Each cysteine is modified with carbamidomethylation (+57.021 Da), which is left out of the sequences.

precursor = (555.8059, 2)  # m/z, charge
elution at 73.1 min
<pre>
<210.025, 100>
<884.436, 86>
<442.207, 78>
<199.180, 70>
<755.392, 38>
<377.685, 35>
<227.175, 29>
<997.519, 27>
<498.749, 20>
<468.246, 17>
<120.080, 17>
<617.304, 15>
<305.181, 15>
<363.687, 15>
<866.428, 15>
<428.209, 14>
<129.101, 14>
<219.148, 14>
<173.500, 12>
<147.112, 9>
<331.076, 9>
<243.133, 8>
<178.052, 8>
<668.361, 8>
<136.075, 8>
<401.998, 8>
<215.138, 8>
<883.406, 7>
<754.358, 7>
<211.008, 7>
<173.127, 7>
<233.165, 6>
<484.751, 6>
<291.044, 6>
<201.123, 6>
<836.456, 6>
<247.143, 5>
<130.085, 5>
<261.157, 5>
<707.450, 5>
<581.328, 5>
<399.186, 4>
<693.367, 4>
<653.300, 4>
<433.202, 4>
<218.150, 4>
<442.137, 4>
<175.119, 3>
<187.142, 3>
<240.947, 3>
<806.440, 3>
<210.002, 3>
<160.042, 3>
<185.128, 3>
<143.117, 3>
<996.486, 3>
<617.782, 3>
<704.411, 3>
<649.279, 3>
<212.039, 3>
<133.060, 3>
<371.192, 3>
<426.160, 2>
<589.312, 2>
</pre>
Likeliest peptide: ILESSLYSAK (confidence 99%)
Modifications: none | Chemical formula: C50H83N11O17 | Error: +0.4 ppm | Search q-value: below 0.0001 | Source protein: Integrin alpha-5 (Itga5, P11688) | Position in protein: 123-132 | Order taken from the database: none
Fragment assignments: 147.112 [y1], 218.150 [y2], 305.181 [y3], 468.246 [y4], 581.328 [y5], 668.361 [y6], 755.392 [y7], 884.436 [y8], 997.519 [y9], 227.175 [b2], 129.101 [y1-H2O], 130.085 [y1-NH3], 201.123 [y2-NH3], 866.428 [y8-H2O], 199.180 [a2], 215.138 [internal LE-CO], 243.133 [internal LE], 136.075 [imm Y]

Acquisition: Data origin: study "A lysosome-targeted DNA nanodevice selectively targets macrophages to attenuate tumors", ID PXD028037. The sample was sourced from Mus musculus. Digest: trypsin. For these measurements the instrument was Orbitrap Fusion Lumos and fragmentation was done by HCD.